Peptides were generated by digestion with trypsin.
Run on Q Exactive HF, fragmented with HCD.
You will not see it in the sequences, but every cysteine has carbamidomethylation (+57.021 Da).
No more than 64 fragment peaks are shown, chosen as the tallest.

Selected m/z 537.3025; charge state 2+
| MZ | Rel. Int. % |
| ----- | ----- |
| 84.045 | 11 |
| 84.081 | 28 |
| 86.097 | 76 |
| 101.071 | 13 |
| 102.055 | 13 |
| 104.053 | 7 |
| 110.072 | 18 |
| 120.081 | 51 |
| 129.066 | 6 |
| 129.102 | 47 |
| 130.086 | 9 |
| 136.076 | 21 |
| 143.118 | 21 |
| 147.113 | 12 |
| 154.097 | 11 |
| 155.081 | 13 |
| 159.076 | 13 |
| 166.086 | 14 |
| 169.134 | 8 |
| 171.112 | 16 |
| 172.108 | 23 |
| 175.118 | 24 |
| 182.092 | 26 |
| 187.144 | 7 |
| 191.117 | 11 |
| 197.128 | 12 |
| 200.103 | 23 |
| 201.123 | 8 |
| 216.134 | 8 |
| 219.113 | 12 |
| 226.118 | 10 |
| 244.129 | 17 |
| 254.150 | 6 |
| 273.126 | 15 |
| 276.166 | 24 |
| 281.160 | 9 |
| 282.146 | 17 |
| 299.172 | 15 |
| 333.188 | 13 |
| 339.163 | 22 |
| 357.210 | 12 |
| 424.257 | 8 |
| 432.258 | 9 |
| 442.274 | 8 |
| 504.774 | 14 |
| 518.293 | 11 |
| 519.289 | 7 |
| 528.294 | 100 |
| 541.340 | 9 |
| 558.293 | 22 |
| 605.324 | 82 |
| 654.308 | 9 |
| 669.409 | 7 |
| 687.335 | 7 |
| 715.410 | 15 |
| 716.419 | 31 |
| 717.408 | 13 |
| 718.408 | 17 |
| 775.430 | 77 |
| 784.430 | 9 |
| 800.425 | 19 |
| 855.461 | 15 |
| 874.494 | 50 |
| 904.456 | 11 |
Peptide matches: {"QAVGISLETR": "confident"}
Chemical formula: C45H80N14O16
Theoretical neutral mass: 1072.5877 Da
Precursor error: +2.6 ppm
Bond coverage: 7 of 9
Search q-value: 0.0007
Precursor neutral mass: 1072.590 Da
Order not shown by the fragments: Q1-A2, L7-E8
Peak assignments: precursor-H2O++ 528.294, y5 605.324, y7 775.430, immonium L/I 86.097, y8 874.494, b2-H2O 182.092, y1 175.118, y2 276.166, b2 200.103, a2 172.108, b4-NH3 339.163, AV-CO internal 143.118, y6 718.408, b3-NH3 282.146, AV internal 171.112, b3 299.172, a1 101.071, immonium E 102.055, VGIS internal 357.210, y4 518.293, immonium E-H2O 84.045, b3-H2O 281.160, IS internal 201.123